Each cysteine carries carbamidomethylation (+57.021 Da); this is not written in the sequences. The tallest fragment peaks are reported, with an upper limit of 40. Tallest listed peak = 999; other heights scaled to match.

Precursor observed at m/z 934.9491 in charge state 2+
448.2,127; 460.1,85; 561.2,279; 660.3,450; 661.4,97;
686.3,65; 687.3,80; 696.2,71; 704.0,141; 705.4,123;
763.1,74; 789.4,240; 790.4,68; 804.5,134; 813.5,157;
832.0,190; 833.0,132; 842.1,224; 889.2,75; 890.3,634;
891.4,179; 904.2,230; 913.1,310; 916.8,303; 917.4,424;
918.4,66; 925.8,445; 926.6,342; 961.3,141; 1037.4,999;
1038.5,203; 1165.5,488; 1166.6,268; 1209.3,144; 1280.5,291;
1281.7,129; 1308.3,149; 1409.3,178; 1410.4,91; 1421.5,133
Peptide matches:
- WGTDEDKFTEVLCLR, near certain
Molecular formula: C82H125N21O27S
Error: +3.3 ppm
Bond coverage: 12 of 14
Precursor neutral mass: 1867.884 Da
Residues whose order the peaks leave open: C13-R15
Fragment annotation:
1037.4: y8
890.3: y7
1165.5: y9
660.3: y5
925.8: precursor-18^2+
1280.5: y10
561.2: y4
1166.6: y9 iso1
789.4: y6
842.1: y14^2+
1038.5: y8 iso1
891.4: y7 iso1
813.5: y13^2+
1308.3: b11
1209.3: b10
704.0: b6
961.3: b8-18
1421.5: b12
1281.7: y10 iso1
448.2: y3
705.4: y11^2+
661.4: y5 iso1
460.1: b4
763.1: y12^2+
696.2: y11-18^2+
790.4: y6 iso1

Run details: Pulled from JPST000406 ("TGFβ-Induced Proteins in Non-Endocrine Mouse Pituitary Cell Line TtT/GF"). Sample species: Mus musculus. Conditions of this sample: strain: TtT/GF; material: cultured cells; silac mix: vehicle (light) and TGFβ (heavy); fraction: fraction 3. The digesting enzyme was trypsin. Mass spectrometer used: LTQ Orbitrap. Fragment tolerance: 0.5 m/z.